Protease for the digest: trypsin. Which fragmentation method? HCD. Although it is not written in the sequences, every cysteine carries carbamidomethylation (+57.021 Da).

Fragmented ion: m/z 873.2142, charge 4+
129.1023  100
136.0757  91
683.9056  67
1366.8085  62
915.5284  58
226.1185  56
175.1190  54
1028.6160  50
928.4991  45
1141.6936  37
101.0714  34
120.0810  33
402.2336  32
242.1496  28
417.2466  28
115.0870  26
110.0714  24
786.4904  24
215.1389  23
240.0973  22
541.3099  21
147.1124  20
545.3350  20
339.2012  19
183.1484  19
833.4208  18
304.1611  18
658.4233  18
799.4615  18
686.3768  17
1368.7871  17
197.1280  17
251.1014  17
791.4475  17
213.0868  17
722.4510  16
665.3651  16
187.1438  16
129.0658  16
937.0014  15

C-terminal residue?
R (arginine).

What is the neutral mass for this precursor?
Using (m/z − 1.00728) × 4, the mass is 3488.828 Da.

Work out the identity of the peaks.
| m/z | ion |
|---|---|
| 129.1023 | b2++ |
| 136.0757 | Y immonium |
| 683.9056 | y11++ |
| 1366.8085 | y11 |
| 915.5284 | y7 |
| 226.1185 | internal PQ |
| 175.1190 | y1 |
| 1028.6160 | y8 |
| 928.4991 | b8 |
| 1141.6936 | y9 |
| 101.0714 | Q immonium |
| 242.1496 | internal LQ |
| 417.2466 | y3 |
| 786.4904 | y6 |
| 215.1389 | internal TL |
| 545.3350 | y4 |
| 339.2012 | internal PQL |
| 304.1611 | y2 |
| 658.4233 | y5 |
| 799.4615 | b7 |
| 686.3768 | b6 |
| 197.1280 | internal TL-H2O |
| 791.4475 | y13++ |
| 187.1438 | internal TL-CO |
| 937.0014 | y15++ |

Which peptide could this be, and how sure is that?
KKTQAEIEQEM(ox)ATLQYTNPQLLEQLKIER - 0.99

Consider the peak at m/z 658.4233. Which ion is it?
The signal at m/z 658.4233 is annotated y5: the last 5 residues (LKIER), charge 1+.

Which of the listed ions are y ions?
y1, y2, y3, y4, y5, y6, y7, y8, y9, y11, y13 and y15.

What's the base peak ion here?
The identity of the m/z 129.1023 peak is b2++: the first 2 residues (KK), charge 2+.

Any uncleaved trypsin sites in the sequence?
Yes: after K1, K2 and K26 (3 in all).